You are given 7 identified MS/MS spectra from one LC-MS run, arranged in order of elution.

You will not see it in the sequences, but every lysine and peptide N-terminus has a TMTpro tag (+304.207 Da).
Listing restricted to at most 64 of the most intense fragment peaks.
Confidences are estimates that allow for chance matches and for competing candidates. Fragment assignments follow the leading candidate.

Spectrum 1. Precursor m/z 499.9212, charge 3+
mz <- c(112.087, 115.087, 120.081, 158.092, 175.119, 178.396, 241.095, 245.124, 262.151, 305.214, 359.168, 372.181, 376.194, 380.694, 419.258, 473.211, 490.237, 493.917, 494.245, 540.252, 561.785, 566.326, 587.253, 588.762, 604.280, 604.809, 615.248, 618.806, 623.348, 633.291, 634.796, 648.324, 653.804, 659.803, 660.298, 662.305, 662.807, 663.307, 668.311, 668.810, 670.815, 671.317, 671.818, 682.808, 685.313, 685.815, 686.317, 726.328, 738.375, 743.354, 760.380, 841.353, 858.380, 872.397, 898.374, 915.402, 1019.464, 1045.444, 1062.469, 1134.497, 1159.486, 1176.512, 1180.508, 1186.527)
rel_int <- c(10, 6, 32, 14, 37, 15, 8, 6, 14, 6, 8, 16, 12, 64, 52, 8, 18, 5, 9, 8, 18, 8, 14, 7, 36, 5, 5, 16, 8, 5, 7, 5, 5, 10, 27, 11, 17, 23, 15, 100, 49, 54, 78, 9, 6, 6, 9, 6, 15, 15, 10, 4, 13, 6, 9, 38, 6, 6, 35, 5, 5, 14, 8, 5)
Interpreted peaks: 175.12 = y1, 262.15 = y2, 376.19 = y3, 490.24 = y4, 604.28 = y5, 760.38 = y6, 380.69 = y6 2+, 540.25 = y9 2+, 419.26 = b1, 566.33 = b2, 623.35 = b3, 738.38 = b4, 561.79 = b7 2+, 618.81 = b8 2+, 158.09 = y1-NH3, 245.12 = y2-NH3, 359.17 = y3-NH3, 473.21 = y4-NH3, 587.25 = y5-NH3, 743.35 = y6-NH3, 372.18 = y6-NH3 2+, 858.38 = y7-NH3, 915.40 = y8-NH3, 1062.47 = y9-NH3, 653.80 = b9-NH3 2+, 493.92 = precursor-H2O 3+, 494.25 = precursor-NH3 3+, 112.09 = Imm-R-NH3, 120.08 = Imm-F, 305.21 = tag ion
Peptide matches:
#1 NFGDRNNNSR: 0.99
Molecular formula: C54[13C]7H97N21[15N]2O21; Calculated monoisotopic mass: 1496.7405 Da; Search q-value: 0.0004; Protein's organism: Saccharomyces cerevisiae

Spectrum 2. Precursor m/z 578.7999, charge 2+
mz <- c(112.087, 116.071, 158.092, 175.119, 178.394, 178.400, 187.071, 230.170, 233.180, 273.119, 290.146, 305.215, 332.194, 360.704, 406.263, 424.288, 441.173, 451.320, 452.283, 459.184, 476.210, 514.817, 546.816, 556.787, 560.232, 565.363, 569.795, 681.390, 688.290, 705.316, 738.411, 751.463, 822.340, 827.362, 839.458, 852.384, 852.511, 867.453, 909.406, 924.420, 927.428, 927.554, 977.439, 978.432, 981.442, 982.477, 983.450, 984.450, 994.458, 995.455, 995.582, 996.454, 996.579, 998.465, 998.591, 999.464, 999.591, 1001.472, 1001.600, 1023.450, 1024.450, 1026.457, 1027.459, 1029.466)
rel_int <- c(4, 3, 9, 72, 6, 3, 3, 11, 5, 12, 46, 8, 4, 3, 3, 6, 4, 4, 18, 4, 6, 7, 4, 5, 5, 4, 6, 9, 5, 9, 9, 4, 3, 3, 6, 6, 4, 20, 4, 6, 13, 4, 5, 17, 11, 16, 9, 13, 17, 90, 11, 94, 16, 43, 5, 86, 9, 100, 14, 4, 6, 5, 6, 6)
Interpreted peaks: 175.12 = y1, 290.15 = y2, 476.21 = y4, 705.32 = y6, 452.28 = b1, 681.39 = b3, 738.41 = b4, 867.45 = b5, 982.48 = b6, 158.09 = y1-NH3, 273.12 = y2-NH3, 459.18 = y4-NH3, 560.23 = y5-NH3, 688.29 = y6-NH3, 424.29 = a1, 839.46 = a5, 569.80 = precursor-H2O 2+, 112.09 = Imm-R-NH3, 305.22 = tag ion
Peptide matches:
#1 FQTGEDR: 0.98
Molecular formula: C43[13C]7H78N12[15N]2O17; Calculated monoisotopic mass: 1155.5845 Da; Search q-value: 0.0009

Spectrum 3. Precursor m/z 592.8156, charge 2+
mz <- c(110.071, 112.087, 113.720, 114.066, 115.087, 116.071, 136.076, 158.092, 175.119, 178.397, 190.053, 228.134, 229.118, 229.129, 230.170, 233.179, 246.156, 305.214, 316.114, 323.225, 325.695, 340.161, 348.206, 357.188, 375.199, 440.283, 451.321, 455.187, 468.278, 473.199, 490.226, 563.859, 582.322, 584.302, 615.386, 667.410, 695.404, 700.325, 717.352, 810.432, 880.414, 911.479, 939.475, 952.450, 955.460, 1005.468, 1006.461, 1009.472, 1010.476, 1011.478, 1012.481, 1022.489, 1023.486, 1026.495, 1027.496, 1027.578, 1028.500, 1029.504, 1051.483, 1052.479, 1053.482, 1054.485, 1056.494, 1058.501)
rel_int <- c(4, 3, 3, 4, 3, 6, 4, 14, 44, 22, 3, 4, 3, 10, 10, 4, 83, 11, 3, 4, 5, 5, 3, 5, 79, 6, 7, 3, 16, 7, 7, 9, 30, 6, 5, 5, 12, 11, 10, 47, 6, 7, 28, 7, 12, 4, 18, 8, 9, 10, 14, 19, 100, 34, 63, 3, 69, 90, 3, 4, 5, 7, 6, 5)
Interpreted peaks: 175.12 = y1, 246.16 = y2, 375.20 = y3, 490.23 = y4, 717.35 = y6, 468.28 = b1, 582.32 = b2, 695.40 = b3, 810.43 = b4, 939.48 = b5, 158.09 = y1-NH3, 229.13 = y2-NH3, 357.19 = y3-H2O, 473.20 = y4-NH3, 700.33 = y6-NH3, 440.28 = a1, 667.41 = a3, 911.48 = a5, 584.30 = precursor-NH3 2+, 228.13 = int. NL, 229.12 = int. LD, 316.11 = int. DEA, 112.09 = Imm-R-NH3, 136.08 = Imm-Y, 305.21 = tag ion
Peptide matches:
#1 YNLDEAR: 0.99
Molecular formula: C45[13C]7H82N12[15N]2O17; Calculated monoisotopic mass: 1183.6158 Da; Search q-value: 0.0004; Protein's organism: Saccharomyces cerevisiae

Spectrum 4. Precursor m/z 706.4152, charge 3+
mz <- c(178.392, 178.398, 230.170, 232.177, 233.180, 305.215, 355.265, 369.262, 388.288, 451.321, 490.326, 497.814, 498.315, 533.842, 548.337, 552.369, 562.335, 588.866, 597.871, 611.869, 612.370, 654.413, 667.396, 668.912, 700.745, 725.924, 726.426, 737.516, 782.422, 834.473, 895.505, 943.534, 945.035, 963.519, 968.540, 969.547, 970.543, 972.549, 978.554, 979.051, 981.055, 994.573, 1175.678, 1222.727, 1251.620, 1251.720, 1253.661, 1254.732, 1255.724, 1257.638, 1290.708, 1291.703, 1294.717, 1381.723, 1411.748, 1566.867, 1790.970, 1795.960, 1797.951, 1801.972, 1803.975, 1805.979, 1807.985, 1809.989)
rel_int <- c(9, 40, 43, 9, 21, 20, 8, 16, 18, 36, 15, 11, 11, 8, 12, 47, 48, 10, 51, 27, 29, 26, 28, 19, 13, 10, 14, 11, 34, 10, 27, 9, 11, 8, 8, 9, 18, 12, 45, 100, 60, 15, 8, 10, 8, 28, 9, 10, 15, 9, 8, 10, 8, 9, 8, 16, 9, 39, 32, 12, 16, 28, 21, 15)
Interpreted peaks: 451.32 = y1, 552.37 = y2, 667.40 = y3, 782.42 = y4, 895.51 = y5, 994.57 = y6, 737.52 = b1, 369.26 = b1 2+, 497.81 = b3 2+, 562.34 = b4 2+, 1222.73 = b5, 611.87 = b5 2+, 725.92 = b7 2+, 700.75 = precursor-NH3 3+, 305.22 = tag ion, 498.32 = b3 2+ 13C, 612.37 = b5 2+ 13C, 726.43 = b7 2+ 13C
Peptide matches:
#1 KQEEVLDDTK: 0.99
Molecular formula: C74[13C]21H160N16[15N]6O30; Calculated monoisotopic mass: 2116.2197 Da; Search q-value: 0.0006; Protein's organism: Saccharomyces cerevisiae

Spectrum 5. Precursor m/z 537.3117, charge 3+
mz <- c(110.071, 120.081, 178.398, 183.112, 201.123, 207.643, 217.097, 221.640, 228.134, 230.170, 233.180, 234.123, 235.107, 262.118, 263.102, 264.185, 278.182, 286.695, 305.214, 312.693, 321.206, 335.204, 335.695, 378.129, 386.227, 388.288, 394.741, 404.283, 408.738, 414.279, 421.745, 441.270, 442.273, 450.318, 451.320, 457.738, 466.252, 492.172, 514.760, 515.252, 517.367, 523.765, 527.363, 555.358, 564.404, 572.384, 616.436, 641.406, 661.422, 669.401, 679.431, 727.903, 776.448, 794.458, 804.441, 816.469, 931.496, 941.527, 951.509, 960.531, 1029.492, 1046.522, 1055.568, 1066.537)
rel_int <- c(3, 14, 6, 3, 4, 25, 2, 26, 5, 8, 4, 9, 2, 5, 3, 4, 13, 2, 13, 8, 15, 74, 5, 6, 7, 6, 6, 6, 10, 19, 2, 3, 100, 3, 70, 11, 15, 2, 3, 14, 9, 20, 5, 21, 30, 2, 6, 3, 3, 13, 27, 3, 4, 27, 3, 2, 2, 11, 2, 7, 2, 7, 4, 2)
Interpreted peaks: 451.32 = y1, 564.40 = y2, 679.43 = y3, 794.46 = y4, 941.53 = y5, 1055.57 = y6, 442.27 = b1, 221.64 = b1 2+, 555.36 = b2, 278.18 = b2 2+, 669.40 = b3, 335.20 = b3 2+, 816.47 = b4, 408.74 = b4 2+, 931.50 = b5, 466.25 = b5 2+, 1046.52 = b6, 523.77 = b6 2+, 661.42 = y3-H2O, 776.45 = y4-H2O, 457.74 = b5-NH3 2+, 1029.49 = b6-NH3, 514.76 = b6-H2O 2+, 515.25 = b6-NH3 2+, 414.28 = a1, 527.36 = a2, 641.41 = a3, 228.13 = int. LN, 234.12 = int. NF-CO, 235.11 = int. FD-CO, 262.12 = int. NF, 263.10 = int. FD, 378.13 = int. FDD, 492.17 = int. NFDD, 110.07 = Imm-H, 120.08 = Imm-F, 305.21 = tag ion
Peptide matches:
#1 HLNFDDLK: 0.99
Molecular formula: C61[13C]14H118N14[15N]4O20; Calculated monoisotopic mass: 1608.9121 Da; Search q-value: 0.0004; Protein's organism: Saccharomyces cerevisiae

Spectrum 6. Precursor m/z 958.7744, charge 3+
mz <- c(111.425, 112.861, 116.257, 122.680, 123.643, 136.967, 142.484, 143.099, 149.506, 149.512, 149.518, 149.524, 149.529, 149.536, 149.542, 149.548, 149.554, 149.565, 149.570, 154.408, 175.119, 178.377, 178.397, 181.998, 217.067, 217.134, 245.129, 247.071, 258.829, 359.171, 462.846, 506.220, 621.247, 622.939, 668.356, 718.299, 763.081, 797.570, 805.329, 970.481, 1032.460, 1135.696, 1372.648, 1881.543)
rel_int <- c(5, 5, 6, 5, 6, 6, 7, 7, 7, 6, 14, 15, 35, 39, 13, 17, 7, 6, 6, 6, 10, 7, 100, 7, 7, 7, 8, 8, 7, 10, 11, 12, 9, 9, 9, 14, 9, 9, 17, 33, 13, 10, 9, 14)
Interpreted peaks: 175.12 = y1, 506.22 = y4, 621.25 = y5, 718.30 = y6, 805.33 = y7, 1032.46 = y9, 668.36 = b3, 970.48 = b6, 359.17 = int. NPF
Peptide matches:
#1 FTDSTNPFNYTSYNLSPDSEDR: 0.90
Molecular formula: C119[13C]7H181N29[15N]2O46; Calculated monoisotopic mass: 2873.2953 Da; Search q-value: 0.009; Protein's organism: Saccharomyces cerevisiae

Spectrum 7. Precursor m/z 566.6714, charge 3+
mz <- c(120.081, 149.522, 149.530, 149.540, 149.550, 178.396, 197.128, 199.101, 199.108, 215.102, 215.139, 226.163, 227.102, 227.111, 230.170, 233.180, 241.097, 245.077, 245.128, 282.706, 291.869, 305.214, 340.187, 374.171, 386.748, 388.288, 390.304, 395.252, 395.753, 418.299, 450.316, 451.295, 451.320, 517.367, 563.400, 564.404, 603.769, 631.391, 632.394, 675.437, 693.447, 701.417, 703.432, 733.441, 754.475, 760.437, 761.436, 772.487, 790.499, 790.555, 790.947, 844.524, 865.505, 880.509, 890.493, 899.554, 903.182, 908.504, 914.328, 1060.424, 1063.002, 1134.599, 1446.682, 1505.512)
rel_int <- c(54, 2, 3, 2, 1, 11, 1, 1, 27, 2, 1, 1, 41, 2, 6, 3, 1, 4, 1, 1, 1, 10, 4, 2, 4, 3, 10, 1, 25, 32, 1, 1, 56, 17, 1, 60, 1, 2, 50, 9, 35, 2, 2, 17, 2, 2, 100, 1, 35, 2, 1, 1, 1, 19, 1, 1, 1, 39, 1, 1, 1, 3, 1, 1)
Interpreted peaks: 451.32 = y1, 226.16 = y1 2+, 564.40 = y2, 282.71 = y2 2+, 693.45 = y3, 790.50 = y4, 395.75 = y4 2+, 418.30 = b1, 517.37 = b2, 632.39 = b3, 761.44 = b4, 908.50 = b5, 1134.60 = b7, 675.44 = y3-H2O, 772.49 = y4-H2O, 386.75 = y4-H2O 2+, 890.49 = b5-H2O, 390.30 = a1, 733.44 = a4, 880.51 = a5, 199.11 = int. PE-CO, 215.10 = int. VD, 227.10 = int. PE, 245.08 = int. DE, 245.13 = int. FP, 340.19 = int. PEL, 374.17 = int. EFP, 120.08 = Imm-F, 305.21 = tag ion
Peptide matches:
#1 IVDEFPELK: 0.99
Molecular formula: C67[13C]14H130N12[15N]4O22; Calculated monoisotopic mass: 1696.9897 Da; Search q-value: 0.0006; Protein's organism: Saccharomyces cerevisiae

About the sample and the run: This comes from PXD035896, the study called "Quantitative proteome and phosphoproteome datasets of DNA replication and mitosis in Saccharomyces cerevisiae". The specimen is from Saccharomyces cerevisiae. The study profiles proteome and phosphoproteome changes during S-phase progression and mitotic arrest in budding yeast. Triplicate cultures were synchronized in G1 with alpha factor and released into fresh medium (harvested at 30 and 40 min, early and late S-phase) or into nocodazole (harvested at 90 min, mitotic arrest). Samples were multiplexed with TMT isobaric tags. Sample details: strain: W303; material: cells; genotype: wild type; medium: YEPD (yeast extract, peptone, glucose); method: TMT isobaric labelling. The protease used was trypsin. For these spectra the fragmentation method was HCD.